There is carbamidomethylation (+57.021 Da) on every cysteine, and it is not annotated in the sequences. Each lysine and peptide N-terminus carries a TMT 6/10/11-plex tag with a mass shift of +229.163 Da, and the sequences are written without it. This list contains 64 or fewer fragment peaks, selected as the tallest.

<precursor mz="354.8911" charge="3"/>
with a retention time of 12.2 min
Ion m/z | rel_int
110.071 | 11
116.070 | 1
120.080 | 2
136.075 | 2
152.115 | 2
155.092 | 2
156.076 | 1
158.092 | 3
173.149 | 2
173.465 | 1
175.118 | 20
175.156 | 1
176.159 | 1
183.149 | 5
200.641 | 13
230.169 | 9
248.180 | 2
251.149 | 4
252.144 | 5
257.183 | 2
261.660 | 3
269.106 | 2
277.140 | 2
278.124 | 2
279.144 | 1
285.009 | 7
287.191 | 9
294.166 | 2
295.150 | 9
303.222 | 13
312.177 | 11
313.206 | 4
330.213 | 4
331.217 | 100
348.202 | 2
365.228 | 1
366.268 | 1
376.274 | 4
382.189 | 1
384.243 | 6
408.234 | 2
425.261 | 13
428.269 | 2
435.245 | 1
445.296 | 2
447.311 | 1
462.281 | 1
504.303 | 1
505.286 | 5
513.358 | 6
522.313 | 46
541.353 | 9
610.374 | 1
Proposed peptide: TPIPLHR
Match confidence: 99%
Close rivals: -
PTMs: only the fixed ones | Chemical formula: C46[13C]4H84N13[15N]O11 | Theoretical neutral mass: 1061.6549 Da | Intensity explained: 74% | Bond coverage: 6 of 6 | Protein match: Post-GPI attachment to proteins factor 3 (CTHT_0054610, G0SBS4) | Neutral mass: 1061.651 Da
What each peak is:
175.118,y1
312.177,y2
425.261,y3
522.313,y4
261.660,y4(2+)
331.217,b1
428.269,b2
541.353,b3
158.092,y1-NH3
294.166,y2-H2O
295.150,y2-NH3
408.234,y3-NH3
504.303,y4-H2O
505.286,y4-NH3
303.222,a1
513.358,a3
251.149,int LH
348.202,int PLH
110.071,immonium H
230.169,cleaved tag

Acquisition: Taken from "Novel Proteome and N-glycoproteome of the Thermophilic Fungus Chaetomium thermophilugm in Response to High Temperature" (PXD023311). In terms of species, the sample is from Thermochaetoides thermophila. Conditions of this sample: strain: CGMCC 3.17990; material: mycelium; medium: CCM medium; time: 3 days growth; temperature: 30, 50 and 55 °C mixed in one TMT set; fraction: 8. Protease for the digest: trypsin. Mass spectrometer Q Exactive Plus, fragmentation HCD.